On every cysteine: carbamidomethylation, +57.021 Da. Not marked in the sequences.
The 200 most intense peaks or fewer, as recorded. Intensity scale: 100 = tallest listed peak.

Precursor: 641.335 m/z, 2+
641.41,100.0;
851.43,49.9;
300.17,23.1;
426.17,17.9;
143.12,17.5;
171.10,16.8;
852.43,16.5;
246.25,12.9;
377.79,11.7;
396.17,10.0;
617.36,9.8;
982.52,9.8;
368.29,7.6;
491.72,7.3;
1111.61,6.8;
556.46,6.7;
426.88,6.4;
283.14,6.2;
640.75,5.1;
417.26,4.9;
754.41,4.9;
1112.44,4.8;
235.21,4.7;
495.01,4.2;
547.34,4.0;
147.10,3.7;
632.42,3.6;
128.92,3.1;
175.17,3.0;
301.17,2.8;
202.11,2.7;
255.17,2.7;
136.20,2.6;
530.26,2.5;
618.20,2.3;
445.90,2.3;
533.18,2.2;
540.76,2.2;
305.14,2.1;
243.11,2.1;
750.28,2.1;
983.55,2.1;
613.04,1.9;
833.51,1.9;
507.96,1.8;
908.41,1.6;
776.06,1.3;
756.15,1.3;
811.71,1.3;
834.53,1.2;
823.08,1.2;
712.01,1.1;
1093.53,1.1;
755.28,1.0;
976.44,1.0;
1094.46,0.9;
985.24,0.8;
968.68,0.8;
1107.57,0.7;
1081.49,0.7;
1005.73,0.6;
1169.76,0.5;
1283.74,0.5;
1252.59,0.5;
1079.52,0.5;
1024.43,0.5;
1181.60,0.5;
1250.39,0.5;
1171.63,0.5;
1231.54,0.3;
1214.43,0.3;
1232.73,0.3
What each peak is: 851.43 y7, 300.17 b3, 426.17 y7(2+), 143.12 a2, 171.10 b2, 852.43 y7+i, 377.79 y6(2+), 617.36 y5, 982.52 y8, 491.72 y8(2+), 1111.61 y9, 556.46 y9(2+), 283.14 b3-17, 417.26 y3, 754.41 y6, 1112.44 y9+i, 547.34 y9-18(2+), 632.42 precursor-18(2+), 175.17 y1, 530.26 y4, 618.20 y5+i, 983.55 y8+i, 613.04 y10(2+), 833.51 y7-18, 1093.53 y9-18, 755.28 y6+i, 1107.57 b10
Interpretation: GIEMPHSLLER [0.99]
Formula: C55H92N16O17S; Monoisotopic mass: 1280.6547 Da; Matched intensity: 54%; Backbone bonds with an ion: 9 of 10; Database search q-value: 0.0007; Protein's organism: Danio rerio; Observed mass: 1280.655 Da; Peptide ends: one end was not made by the enzyme

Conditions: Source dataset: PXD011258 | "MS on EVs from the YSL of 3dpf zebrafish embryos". This sample is of Danio rerio origin. The sample: material: extracellular vesicles. Protein digestion was performed with trypsin. MS instrument: LTQ Orbitrap | fragmentation: HCD. Fragment tolerance: 0.5 m/z.